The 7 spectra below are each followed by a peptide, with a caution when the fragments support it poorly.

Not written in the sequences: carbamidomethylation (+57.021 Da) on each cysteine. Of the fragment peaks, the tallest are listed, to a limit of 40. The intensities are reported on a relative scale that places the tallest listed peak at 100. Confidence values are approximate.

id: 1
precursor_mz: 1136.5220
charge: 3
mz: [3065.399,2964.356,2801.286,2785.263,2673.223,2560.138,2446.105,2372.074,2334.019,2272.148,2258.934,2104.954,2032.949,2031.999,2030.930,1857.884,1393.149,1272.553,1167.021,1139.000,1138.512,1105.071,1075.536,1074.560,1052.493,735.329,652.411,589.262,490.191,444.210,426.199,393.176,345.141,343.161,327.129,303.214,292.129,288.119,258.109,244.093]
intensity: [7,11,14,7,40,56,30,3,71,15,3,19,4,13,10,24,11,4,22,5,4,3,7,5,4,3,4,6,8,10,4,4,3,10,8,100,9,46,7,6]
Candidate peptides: {"VNETYQLNIGGDMDFYNMLDEERLEDKR": "good"}
Mods: none
From protein: Myo-inositol-1-phosphate synthase (ino, A0A060HMU4)
Organism: Nitrososphaera viennensis
Neutral mass: 3406.544 Da
Peaks accounted for:
- internal NE, 244.093
- internal YQ, 292.129
- y2, 303.214
- internal NET-H2O, 327.129
- b3, 343.161
- internal NET, 345.141
- internal TYQ, 393.176
- b4-H2O, 426.199
- b4, 444.210
- b5-H2O, 589.262
- b6, 735.329
- y16^2, 1052.493
- y8, 1074.560
- b9, 1075.536
- y18^2, 1138.512
- y19^2, 1167.021
- y14, 1857.884
- y18-NH3, 2258.934
- b20, 2334.019
- y20, 2446.105
- y21, 2560.138
- y22, 2673.223
- y23, 2801.286
- y24, 2964.356
- y25, 3065.399

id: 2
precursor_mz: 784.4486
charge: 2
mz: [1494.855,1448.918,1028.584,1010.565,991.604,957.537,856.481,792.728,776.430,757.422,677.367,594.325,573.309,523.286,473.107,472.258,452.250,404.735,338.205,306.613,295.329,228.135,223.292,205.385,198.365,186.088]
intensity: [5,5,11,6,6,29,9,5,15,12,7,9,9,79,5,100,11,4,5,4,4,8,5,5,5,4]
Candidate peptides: {"QLLNAATVIATPPMK": "good"}
Mods: none
From protein: 50S ribosomal protein L3 (rpl3p, A0A060HGI5)
Organism: Nitrososphaera viennensis
Neutral mass: 1566.883 Da
Peaks accounted for:
- internal NA, 186.088
- internal LN, 228.135
- b3-NH3, 338.205
- b4-NH3, 452.250
- y4, 472.258
- b5-NH3, 523.286
- y5, 573.309
- b6-NH3, 594.325
- y7, 757.422
- y8, 856.481
- y9, 957.537
- y10-H2O, 1010.565
- y10, 1028.584

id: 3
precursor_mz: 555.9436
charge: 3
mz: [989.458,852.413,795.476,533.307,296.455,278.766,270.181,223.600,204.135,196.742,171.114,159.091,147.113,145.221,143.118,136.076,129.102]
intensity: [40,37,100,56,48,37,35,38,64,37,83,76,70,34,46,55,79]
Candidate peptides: {"LGLVYMHDMIASMGK": "good"}
Mods: none
From protein: 3,4-dihydroxy-2-butanone 4-phosphate synthase (ribB, A0A060HLW2)
Organism: Nitrososphaera viennensis
Neutral mass: 1664.809 Da
Peaks accounted for:
- y1-H2O, 129.102
- imm. Y, 136.076
- a2, 143.118
- y1, 147.113
- b2, 171.114
- y2, 204.135
- internal GLV, 270.181
- y9, 989.458

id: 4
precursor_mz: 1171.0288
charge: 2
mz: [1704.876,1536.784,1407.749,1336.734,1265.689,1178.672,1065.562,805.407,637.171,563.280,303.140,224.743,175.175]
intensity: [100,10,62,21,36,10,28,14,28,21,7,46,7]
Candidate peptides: {"M(+15.99)DGSDDPAEAASLFLELASETR": "good"}
Mods: oxidation on M1
From protein: Putative Transcriptional regulator (NVIE_014200, A0A060HK38)
Organism: Nitrososphaera viennensis
Neutral mass: 2340.043 Da
Peaks accounted for:
- y5, 563.280
- b6, 637.171
- y7, 805.407
- y9, 1065.562
- y11, 1265.689
- y12, 1336.734
- y13, 1407.749
- y14, 1536.784
- y16, 1704.876

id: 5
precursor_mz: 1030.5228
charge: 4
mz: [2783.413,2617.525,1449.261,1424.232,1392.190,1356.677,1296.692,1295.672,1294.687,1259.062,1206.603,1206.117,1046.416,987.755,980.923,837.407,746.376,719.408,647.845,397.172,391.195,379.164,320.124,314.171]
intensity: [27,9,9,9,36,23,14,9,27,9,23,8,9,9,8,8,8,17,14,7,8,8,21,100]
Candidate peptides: {"ALELGDFVTYNLATTVLADEVKDEQHTEDVLNSLEVK": "tentative"}
Neutral mass: 4118.062 Da
Peaks accounted for:
- b3, 314.171
- internal GDF, 320.124
- internal TYN, 379.164
- internal YNL, 391.195
- b7, 746.376
- y21^2, 1206.117
- b24-H2O^2, 1295.672
- y24^2, 1356.677
- y25^2, 1392.190
- y25, 2783.413

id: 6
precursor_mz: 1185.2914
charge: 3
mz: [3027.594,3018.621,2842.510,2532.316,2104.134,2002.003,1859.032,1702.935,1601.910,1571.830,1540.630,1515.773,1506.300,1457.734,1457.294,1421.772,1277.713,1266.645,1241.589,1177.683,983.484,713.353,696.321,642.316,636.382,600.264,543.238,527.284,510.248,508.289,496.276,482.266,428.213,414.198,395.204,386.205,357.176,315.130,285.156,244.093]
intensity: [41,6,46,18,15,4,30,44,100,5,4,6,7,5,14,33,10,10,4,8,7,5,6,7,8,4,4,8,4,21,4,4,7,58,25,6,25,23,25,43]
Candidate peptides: {"VANEIDAPLVANMIEDGVTPNLTGQELLKLGYR": "good"}
Mods: none
From protein: Putative isocitrate lyase /carboxyphosphonoenolpyruvate phosphonomutase (NVIE_004460, A0A060HM36)
Organism: Nitrososphaera viennensis
Neutral mass: 3552.852 Da
Peaks accounted for:
- internal NE, 244.093
- b3, 285.156
- internal ANE, 315.130
- internal NEI, 357.176
- a4, 386.205
- y3, 395.204
- b4, 414.198
- internal ANEI, 428.213
- y4, 508.289
- b5-NH3, 510.248
- b5, 527.284
- y5, 636.382
- b6, 642.316
- b7-NH3, 696.321
- b7, 713.353
- y23^2, 1266.645
- y11, 1277.713
- b30-NH3^2, 1571.830
- y14, 1601.910
- y15, 1702.935
- y17, 1859.032
- y23, 2532.316
- y28, 3027.594

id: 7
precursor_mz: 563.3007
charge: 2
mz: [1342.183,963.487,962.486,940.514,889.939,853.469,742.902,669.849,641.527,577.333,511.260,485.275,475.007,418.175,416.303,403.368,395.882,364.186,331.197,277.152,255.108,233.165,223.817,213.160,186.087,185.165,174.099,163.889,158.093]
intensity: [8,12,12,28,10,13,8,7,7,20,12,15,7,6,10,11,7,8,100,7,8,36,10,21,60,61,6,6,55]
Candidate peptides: {"NASYIFVPSK": "good"}
Mods: none
From protein: Large ribosomal subunit protein eL8 (rpl7ae, A0A060HL12)
Organism: Nitrososphaera viennensis
Neutral mass: 1124.587 Da
Peaks accounted for:
- a2, 158.093
- b2, 186.087
- b3-H2O, 255.108
- y3, 331.197
- internal SYI, 364.186
- b4-H2O, 418.175
- y5, 577.333
- y8, 940.514

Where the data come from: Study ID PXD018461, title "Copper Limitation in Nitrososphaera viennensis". Sample: Nitrososphaera viennensis EN76. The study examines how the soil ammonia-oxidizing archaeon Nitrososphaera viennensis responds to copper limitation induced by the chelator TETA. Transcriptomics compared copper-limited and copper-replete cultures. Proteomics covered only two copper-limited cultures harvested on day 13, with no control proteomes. The protease used was trypsin. Note that the instrument was Q Exactive Plus. Fragment peaks have been charge-reduced to 1+ wherever their charge could be determined.